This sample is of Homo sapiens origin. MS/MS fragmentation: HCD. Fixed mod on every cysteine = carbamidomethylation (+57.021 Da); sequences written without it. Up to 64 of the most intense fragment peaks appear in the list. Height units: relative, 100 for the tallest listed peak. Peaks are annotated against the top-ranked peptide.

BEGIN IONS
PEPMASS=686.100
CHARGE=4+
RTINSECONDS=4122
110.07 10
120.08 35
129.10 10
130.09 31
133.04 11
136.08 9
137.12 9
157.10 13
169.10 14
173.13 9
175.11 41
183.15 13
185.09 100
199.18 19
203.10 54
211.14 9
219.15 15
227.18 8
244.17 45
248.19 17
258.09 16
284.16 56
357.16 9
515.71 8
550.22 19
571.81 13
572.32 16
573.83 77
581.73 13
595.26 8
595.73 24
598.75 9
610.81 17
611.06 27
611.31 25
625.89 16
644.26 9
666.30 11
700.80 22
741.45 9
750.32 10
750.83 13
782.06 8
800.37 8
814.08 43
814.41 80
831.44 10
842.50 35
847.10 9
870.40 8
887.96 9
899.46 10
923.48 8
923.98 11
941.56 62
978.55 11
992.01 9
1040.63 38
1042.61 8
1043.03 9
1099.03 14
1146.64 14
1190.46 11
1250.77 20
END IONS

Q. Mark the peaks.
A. 110.07 -> imm(H), 120.08 -> imm(F), 129.10 -> y1-H2O+, 130.09 -> y1-NH3+, 133.04 -> imm(C(cam)), 175.11 -> a2+, 183.15 -> internal PL-CO, 185.09 -> b2-H2O+, 203.10 -> b2+, 211.14 -> internal PL, 244.17 -> y2+, 258.09 -> internal PC, 284.16 -> b3-H2O+, 357.16 -> internal VPC, 595.26 -> internal PCVTH, 610.81 -> y21++++, 611.06 -> y21++++ M+1, 611.31 -> y21++++ M+2, 625.89 -> y11++, 666.30 -> b12++, 741.45 -> y6+, 814.08 -> y21+++, 814.41 -> y21+++ M+1, 842.50 -> y7+, 847.10 -> y22+++, 887.96 -> y15++, 923.48 -> y16++, 923.98 -> y16++ M+1, 941.56 -> y8+, 992.01 -> y17++, 1040.63 -> y9+, 1250.77 -> y11+

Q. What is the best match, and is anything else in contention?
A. TTVPCVTHAGFCCPLVVTMRPIPK
Est. probability: 0.99